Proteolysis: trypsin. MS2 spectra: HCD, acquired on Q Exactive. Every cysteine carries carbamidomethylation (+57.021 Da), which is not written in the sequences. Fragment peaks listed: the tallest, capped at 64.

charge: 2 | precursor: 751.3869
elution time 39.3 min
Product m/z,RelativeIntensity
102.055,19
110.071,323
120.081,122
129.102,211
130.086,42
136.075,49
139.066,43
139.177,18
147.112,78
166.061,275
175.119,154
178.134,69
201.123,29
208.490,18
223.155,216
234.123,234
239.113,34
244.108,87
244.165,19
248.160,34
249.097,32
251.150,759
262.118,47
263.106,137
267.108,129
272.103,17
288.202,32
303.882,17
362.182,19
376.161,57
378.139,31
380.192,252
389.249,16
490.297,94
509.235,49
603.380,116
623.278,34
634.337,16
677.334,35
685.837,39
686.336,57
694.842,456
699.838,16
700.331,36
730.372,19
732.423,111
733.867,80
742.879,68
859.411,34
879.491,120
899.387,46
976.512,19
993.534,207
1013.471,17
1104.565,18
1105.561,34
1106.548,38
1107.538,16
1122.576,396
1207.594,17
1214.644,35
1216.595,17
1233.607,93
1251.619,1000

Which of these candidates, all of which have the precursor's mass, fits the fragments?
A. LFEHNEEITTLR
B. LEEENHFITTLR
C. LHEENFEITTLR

C, namely LHEENFEITTLR. Matched b and y fragment ions: 8 for A, 7 for B and 16 for C.

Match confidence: confident
Fragment matches: y1 = 175.119; y2 = 288.202; y3 = 389.249; y4 = 490.297; y5 = 603.380; y6 = 732.423; y7 = 879.491; y8 = 993.534; y9 = 1122.576; y10 = 1251.619; y11(2+) = 694.842; b2 = 251.150; b3 = 380.192; b4 = 509.235; b5 = 623.278; b7 = 899.387; y8-NH3 = 976.512; y9-H2O = 1104.565; y10-H2O = 1233.607; y11-H2O(2+) = 685.837; y11-NH3(2+) = 686.336; b3-H2O = 362.182; a2 = 223.155; internal-NF-CO = 234.123; internal-HE-CO = 239.113; internal-HE-H2O = 249.097; internal-NF = 262.118; internal-HE = 267.108; imm. E = 102.055; imm. H = 110.071; imm. F = 120.081